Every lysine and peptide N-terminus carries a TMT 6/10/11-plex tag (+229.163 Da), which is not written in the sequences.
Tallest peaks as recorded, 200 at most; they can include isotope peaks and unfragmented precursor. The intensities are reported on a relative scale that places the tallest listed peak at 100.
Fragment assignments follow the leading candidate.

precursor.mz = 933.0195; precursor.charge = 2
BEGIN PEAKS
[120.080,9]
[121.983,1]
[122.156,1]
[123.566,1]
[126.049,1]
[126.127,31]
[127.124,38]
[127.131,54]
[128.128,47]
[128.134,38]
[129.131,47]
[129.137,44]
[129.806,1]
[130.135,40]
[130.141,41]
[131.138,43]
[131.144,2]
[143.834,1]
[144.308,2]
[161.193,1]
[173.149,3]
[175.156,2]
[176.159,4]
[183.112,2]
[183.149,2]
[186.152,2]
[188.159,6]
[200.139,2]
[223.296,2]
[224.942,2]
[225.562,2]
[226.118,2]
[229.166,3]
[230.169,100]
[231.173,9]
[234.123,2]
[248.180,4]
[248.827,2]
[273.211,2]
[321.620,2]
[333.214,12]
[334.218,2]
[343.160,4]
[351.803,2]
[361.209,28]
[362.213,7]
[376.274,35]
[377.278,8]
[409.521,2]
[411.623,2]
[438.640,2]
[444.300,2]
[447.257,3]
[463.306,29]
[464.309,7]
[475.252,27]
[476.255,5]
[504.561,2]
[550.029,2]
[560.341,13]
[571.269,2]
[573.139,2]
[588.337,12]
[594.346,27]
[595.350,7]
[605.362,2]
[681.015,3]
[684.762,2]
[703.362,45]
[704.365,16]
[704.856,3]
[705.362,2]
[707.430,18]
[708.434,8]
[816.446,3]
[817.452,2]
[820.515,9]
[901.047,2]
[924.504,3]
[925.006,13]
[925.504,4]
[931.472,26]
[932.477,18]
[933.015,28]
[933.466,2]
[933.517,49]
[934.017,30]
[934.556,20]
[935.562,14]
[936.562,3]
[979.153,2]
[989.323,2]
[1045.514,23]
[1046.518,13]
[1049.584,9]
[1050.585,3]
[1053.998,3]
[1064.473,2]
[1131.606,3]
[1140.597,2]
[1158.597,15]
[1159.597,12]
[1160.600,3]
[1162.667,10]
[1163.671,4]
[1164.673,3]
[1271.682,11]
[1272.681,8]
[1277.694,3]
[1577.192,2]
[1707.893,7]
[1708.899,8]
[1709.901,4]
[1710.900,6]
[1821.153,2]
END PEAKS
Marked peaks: 376.274 [y1] | 463.306 [y2] | 594.346 [y3] | 707.430 [y4] | 820.515 [y5] | 1049.584 [y7] | 1162.667 [y8] | 1277.694 [y9] | 361.209 [b1] | 475.252 [b2] | 588.337 [b3] | 703.362 [b4] | 816.446 [b5] | 1045.514 [b7] | 1158.597 [b8] | 1271.682 [b9] | 1140.597 [b8-H2O] | 333.214 [a1] | 447.257 [a2] | 560.341 [a3] | 924.504 [prec-NH3(2+)] | 933.015 [prec(2+)] | 343.160 [int. NID] | 230.169 [intact tag] | 126.127 [reporter ion] | 127.124 [reporter ion] | 127.131 [reporter ion] | 128.128 [reporter ion] | 128.134 [reporter ion] | 129.131 [reporter ion] | 129.137 [reporter ion] | 130.135 [reporter ion] | 130.141 [reporter ion] | 131.138 [reporter ion] | 131.144 [reporter ion] | 231.173 [intact tag isotope] | 334.218 [a1 isotope] | 362.213 [b1 isotope] | 377.278 [y1 isotope] | 464.309 [y2 isotope] | 476.255 [b2 isotope] | 595.350 [y3 isotope] | 704.365 [b4 isotope] | 705.362 [b4 2nd isotope] | 708.434 [y4 isotope] | 817.452 [b5 isotope] | 933.517 [prec(2+) isotope] | 934.017 [prec(2+) 2nd isotope] | 1046.518 [b7 isotope] | 1050.585 [y7 isotope] | 1159.597 [b8 isotope] | 1160.600 [b8 2nd isotope] | 1163.671 [y8 isotope] | 1164.673 [y8 2nd isotope] | 1272.681 [b9 isotope]
Plausible peptides: {"MNIDLDNLLMSK": "very high, 99%"}
Monoisotopic mass: 1864.0204 Da; Intensity explained: 82%; Protein match: LqfR-L (LqfR, I6QP77); Protein's organism: Drosophila melanogaster; Precursor neutral mass: 1864.024 Da; Order not shown by the fragments: D6-N7

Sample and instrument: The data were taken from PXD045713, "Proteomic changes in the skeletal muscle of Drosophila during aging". Species of origin: Drosophila melanogaster. Conditions of this sample: run type: fraction series; strain: w1118; material: thorax (skeletal muscle), male; mixed conditions: age 1 week and 8 weeks; fraction: 4. The proteins had been digested by trypsin. The instrument was Orbitrap Fusion, and the fragmentation method was HCD.